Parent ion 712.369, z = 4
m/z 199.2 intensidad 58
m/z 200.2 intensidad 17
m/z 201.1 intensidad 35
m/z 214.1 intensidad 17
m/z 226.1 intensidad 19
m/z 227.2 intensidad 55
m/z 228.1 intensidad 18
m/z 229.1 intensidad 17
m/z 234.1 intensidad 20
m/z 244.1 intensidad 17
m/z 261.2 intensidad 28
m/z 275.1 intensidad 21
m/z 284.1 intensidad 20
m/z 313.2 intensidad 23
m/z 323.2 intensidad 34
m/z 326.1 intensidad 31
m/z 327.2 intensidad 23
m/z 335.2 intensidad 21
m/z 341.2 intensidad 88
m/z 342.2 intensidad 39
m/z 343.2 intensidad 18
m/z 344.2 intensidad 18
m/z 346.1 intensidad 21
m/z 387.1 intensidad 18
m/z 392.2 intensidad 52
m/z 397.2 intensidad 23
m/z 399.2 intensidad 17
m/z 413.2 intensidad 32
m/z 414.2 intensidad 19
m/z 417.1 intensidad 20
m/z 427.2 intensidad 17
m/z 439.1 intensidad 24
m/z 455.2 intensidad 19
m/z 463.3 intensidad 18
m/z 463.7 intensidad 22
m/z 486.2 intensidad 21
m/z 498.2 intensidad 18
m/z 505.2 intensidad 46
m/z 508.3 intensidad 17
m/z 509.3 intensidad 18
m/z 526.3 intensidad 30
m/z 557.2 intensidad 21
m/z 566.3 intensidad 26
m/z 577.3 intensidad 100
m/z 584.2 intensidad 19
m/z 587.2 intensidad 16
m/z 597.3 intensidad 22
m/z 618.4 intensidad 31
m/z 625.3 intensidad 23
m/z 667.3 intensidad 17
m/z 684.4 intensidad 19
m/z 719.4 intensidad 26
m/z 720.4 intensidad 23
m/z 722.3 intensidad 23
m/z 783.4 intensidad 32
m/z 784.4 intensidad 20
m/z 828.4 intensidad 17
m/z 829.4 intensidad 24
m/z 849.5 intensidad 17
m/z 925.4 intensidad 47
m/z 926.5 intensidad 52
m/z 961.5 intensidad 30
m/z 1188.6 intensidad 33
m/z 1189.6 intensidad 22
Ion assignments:
261.2 → y2 +NK
392.2 → y3 +M
505.2 → y4 +I
618.4 → y5 +I
719.4 → y6 +T
961.5 → y8 +NQ
1188.6 → y10 +NI
227.2 → b2 +II
326.1 → b3 +V
397.2 → b4 +A
526.3 → b5 +E
597.3 → b6 +A
783.4 → b8 +DA
244.1 → y2-NH3
829.4 → y7-H2O
508.3 → b5-H2O
199.2 → a2
684.4 → a7
784.4 → b8 iso1
1189.6 → y10 iso1
Top candidate: IIVAEADAVNFAC[Carbamidomethyl]NAVNINQTIIMNK (almost certain, 99%)
Modifications: carbamidomethylation on C13
Chemical formula: C123H204N34O39S2
Theoretical neutral mass: 2845.4466 Da
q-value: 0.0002
Measured neutral mass: 2845.447 Da
Residues the ladder does not order: D7-A8, V9-V16, N17-I18, N19-Q20, N25-K26

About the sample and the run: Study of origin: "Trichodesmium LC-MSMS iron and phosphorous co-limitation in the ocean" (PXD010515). The analysed material came from Trichodesmium erythraeum IMS101. Experimental condition: strain: IMS101. Digestion was done with trypsin. Spectra were acquired on Orbitrap Fusion. The fragment scans are low resolution (about ±0.5 m/z).